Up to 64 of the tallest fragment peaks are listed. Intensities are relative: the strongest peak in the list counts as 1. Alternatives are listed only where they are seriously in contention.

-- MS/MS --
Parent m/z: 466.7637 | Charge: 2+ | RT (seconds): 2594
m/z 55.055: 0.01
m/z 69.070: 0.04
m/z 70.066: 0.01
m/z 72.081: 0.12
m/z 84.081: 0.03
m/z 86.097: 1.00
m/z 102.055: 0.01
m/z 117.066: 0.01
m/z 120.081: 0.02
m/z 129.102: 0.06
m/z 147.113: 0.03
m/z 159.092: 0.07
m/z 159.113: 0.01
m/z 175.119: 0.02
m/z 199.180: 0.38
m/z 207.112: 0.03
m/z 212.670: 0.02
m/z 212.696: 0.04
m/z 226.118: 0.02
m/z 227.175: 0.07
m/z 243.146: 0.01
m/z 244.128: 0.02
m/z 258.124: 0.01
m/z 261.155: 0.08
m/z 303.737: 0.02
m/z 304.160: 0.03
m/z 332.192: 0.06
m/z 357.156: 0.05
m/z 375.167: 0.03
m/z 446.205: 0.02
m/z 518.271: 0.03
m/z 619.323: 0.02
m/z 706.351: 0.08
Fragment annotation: 147.11: y1 +K; 261.16: y2 +N; 332.19: y3 +A; 518.27: y4 +W; 619.32: y5 +T; 706.35: y6 +S; 227.18: b2 +II; 129.10: y1-H2O; 243.15: y2-H2O; 244.13: y2-NH3; 199.18: a2; 258.12: int(WA); 357.16: int(STW-H2O); 375.17: int(STW); 446.21: int(STWA); 84.08: K-NH3 immonium; 86.10: L/I immonium; 159.09: W immonium
Potential peptides:
#1 IISTWANK: 99%
Share of listed intensity explained: 83%
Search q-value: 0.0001
Taxon: Fructobacillus tropaeoli
Observed mass: 931.513 Da
Stretches of unproven order: none

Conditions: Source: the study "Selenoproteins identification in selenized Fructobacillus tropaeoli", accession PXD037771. Species sampled: Fructobacillus tropaeoli. Digest: trypsin. Tandem mass spectra were obtained on Q Exactive HF by means of HCD fragmentation.